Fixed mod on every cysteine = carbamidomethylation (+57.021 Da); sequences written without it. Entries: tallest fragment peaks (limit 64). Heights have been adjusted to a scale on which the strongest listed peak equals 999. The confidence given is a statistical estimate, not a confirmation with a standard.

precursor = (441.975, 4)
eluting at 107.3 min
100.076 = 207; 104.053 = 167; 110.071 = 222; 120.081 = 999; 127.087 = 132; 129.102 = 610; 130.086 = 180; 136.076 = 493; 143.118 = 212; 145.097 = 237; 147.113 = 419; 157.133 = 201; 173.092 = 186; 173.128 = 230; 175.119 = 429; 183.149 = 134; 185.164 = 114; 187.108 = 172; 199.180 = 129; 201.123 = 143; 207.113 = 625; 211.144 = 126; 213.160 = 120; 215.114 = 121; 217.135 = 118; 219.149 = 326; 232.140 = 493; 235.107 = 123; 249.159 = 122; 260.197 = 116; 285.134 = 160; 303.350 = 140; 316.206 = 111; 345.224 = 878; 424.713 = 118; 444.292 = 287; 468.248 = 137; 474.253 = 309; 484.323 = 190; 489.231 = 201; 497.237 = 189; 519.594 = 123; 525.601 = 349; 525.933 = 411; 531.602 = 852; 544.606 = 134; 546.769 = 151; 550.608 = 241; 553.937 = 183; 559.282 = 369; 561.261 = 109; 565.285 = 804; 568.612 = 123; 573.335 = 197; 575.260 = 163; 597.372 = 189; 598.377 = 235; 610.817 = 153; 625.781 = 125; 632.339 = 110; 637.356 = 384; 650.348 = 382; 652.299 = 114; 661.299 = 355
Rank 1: ATGDSIKVPVGEEVLGR and a calcium ion in place of two protons (+37.947 Da), position not fixed by the fragments (highly likely)
Measured neutral mass: 1763.871 Da
Assignments:
| m/z | ion |
|---|---|
| 175.119 | y1 |
| 232.140 | y2 |
| 345.224 | y3 |
| 444.292 | y4 |
| 573.335 | y5 |
| 497.237 | y9 2+ |
| 546.769 | y10 2+ |
| 610.817 | y11 2+ |
| 474.253 | y13 3+ |
| 531.602 | y15 3+ |
| 565.285 | y16 3+ |
| 173.092 | b2 |
| 661.299 | b13 2+ |
| 215.114 | y2-NH3 |
| 652.299 | b13-H2O 2+ |
| 145.097 | a2 |

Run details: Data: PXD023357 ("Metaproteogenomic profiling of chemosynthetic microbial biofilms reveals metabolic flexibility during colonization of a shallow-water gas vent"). Conditions of this sample: organism: microbial mat metagenome (Epsilon- and Gammaproteobacteria); material: filamentous microbial biofilm; setting: shallow-water marine gas vent, about 3 m depth; extract: total protein, Laemmli buffer and urea, in-gel trypsin digest; method: label-free nanoLC-MS/MS, C18, Q Exactive HF, data-dependent acquisition. Proteins were proteolysed with trypsin.